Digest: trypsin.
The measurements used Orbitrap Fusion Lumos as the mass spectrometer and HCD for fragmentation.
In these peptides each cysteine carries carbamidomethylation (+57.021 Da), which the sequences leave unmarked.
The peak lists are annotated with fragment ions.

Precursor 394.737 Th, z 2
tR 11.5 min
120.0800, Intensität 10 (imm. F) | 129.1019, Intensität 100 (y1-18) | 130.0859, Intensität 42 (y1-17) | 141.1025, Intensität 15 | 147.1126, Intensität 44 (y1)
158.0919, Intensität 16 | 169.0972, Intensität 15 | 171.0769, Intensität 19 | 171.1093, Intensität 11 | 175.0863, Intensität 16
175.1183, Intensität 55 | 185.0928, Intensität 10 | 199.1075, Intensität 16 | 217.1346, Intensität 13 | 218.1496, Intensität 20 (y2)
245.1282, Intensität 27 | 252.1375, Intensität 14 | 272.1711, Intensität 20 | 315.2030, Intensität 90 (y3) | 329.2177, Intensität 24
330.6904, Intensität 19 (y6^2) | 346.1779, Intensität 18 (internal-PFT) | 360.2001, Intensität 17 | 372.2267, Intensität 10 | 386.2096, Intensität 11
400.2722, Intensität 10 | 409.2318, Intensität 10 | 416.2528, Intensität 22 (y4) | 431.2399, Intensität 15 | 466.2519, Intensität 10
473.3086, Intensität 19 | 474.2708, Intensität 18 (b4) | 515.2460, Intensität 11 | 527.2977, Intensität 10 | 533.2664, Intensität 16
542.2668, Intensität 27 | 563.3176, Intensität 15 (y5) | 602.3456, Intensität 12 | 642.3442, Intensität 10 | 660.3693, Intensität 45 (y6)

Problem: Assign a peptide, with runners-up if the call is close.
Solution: KPFTPAK - 0.99